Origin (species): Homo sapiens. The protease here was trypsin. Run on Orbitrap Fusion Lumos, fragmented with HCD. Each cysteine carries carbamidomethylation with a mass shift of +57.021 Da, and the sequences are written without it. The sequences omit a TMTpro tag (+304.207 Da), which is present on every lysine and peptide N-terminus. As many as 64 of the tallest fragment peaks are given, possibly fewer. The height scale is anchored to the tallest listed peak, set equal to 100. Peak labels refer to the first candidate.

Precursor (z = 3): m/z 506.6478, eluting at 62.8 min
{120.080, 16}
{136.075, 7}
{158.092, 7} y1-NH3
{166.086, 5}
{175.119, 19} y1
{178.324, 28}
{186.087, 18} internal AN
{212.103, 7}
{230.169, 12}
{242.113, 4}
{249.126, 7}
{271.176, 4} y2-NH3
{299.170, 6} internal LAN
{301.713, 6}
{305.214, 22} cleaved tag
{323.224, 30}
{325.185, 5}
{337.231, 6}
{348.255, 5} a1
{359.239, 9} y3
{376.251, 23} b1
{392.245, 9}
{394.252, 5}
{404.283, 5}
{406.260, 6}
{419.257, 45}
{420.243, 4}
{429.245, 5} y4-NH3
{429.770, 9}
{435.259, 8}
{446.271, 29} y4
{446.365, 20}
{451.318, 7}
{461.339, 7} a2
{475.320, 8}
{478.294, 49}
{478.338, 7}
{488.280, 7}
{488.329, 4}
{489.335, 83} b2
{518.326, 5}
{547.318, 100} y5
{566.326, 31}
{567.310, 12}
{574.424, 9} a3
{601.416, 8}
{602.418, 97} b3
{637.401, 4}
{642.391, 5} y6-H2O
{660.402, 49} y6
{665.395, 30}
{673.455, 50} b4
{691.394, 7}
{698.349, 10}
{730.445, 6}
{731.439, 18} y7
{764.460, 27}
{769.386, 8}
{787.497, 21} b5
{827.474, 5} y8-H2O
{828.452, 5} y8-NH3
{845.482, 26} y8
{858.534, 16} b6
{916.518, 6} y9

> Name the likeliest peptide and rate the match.
ALLANALTSALR, near certain, 99%

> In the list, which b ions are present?
b1, b2, b3, b4, b5 and b6.

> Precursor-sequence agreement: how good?
Error in ppm: -3.0 (calculated m/z 506.6493).